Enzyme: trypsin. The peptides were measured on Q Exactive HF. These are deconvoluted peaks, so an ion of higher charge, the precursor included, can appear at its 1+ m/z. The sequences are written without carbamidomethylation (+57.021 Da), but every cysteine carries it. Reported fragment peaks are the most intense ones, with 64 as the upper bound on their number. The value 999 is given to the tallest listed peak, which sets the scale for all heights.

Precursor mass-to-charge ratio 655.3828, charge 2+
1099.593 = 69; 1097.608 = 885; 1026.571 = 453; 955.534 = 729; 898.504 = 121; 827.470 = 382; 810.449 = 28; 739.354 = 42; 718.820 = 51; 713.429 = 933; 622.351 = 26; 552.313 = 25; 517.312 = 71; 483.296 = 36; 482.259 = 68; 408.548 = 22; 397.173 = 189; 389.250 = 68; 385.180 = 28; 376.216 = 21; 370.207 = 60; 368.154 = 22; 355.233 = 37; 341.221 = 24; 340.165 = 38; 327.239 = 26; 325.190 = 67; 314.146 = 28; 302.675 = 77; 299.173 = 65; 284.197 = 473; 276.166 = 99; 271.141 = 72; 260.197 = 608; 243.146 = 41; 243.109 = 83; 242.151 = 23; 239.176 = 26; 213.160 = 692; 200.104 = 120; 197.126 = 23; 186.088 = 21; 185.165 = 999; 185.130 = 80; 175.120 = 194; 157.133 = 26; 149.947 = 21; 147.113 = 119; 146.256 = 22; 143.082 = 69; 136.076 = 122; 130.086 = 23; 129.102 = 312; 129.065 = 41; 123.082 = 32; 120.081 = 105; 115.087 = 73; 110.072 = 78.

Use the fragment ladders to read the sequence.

In neutral form, the 2+ precursor at m/z 655.3828 has a mass of 1308.751 Da.

y ladder (C-terminus first), start = water + proton (19.018):
y1 175.120: +156.102 = R
y2 276.166: +101.046 = T
y3 389.250: +113.084 = L/I
y4 517.312: +128.062 = Q
y6 713.429: +196.117 = a gap consistent with P + V
y7 827.470: +114.041 = N
y8 898.504: +71.034 = A
y9 955.534: +57.030 = G
y10 1026.571: +71.037 = A
y11 1097.608: +71.037 = A
The last y ion falls 212.15 short of MH+, which corresponds to a gap consistent with L/I + V

b fragments, read from the N-terminus, starting with one proton (1.007):
b2 213.160: +212.153 = a gap consistent with L/I + V
b3 284.197: +71.037 = A
b4 355.233: +71.036 = A
b(n) 483.296: +128.063 = a gap consistent with Q, or A + G

Reading, N- to C-terminus: [212.153 Da]AAGAN[196.117 Da]QLTR (unresolved stretches are given as masses). L is written for L/I.

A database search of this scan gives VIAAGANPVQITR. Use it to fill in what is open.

- VI: calculated 212.152, observed 212.153
- PV: calculated 196.121, observed 196.117
The whole peptide comes to 1308.751 Da, against 1308.751 measured.

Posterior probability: 0.99
Identified fragments: 175.12 y1, 276.17 y2, 389.25 y3, 517.31 y4, 713.43 y6, 827.47 y7, 898.50 y8, 955.53 y9, 1026.57 y10, 1097.61 y11, 213.16 b2, 284.20 b3, 355.23 b4, 483.30 b6, 810.45 y7-NH3, 185.17 a2, 327.24 a4, 115.09 internal-AA-CO, 129.07 internal-AG, 143.08 internal-AA, 157.13 internal-IA-CO, 185.13 internal-IA, 186.09 internal-AN, 200.10 internal-AAG, 242.15 internal-QI, 243.11 internal-GAN, 271.14 internal-AAGA, 314.15 internal-AGAN, 341.22 internal-VQI